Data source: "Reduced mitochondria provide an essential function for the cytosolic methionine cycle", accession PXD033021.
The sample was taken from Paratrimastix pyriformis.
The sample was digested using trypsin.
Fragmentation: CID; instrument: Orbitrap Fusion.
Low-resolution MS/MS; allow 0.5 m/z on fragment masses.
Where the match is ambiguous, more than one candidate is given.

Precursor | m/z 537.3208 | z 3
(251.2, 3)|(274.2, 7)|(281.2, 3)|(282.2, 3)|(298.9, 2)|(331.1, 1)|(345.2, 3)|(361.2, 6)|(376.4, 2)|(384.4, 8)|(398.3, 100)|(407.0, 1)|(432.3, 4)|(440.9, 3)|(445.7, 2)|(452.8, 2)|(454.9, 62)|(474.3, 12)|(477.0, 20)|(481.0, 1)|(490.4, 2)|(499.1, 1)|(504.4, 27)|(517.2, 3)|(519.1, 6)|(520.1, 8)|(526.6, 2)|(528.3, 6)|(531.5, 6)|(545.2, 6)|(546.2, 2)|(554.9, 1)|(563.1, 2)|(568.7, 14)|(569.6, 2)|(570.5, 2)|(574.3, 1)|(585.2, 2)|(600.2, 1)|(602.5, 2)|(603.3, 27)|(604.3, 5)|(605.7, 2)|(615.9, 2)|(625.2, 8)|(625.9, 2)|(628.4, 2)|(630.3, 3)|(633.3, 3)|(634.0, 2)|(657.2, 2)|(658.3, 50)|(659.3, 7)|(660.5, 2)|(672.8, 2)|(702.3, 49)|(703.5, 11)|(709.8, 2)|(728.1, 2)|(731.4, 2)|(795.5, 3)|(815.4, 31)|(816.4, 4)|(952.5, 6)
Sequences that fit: {"(tmt)-DSLLHLVELVSR": "secure"}
Molecular formula: C69[13C]4H125N18[15N]O21 | Precursor mass error: +0.2 ppm | Explained intensity: 81% | Cleavages seen: 9 of 11 | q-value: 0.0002 | Protein match: Uncharacterized protein (PAPYR_4690, A0ABQ8UJJ0) | Position in protein: 243-254 | Species: Paratrimastix pyriformis | Neutral mass: 1608.941 Da | Order not fixed by the main ion series: V10-R12
Explained peaks:
mz,ion
345.2,b1+
361.2,y3+
398.3,b5++
432.3,b2+
454.9,b6++
474.3,y4+
477.0,y8++
504.4,b7++
517.2,a3+
545.2,b3+
546.2,b3+ iso1
568.7,b8++
603.3,y5+
604.3,y5+ iso1
625.2,b9++
633.3,y11++
658.3,b4+
659.3,b4+ iso1
702.3,y6+
703.5,y6+ iso1
795.5,b5+
815.4,y7+
816.4,y7+ iso1
952.5,y8+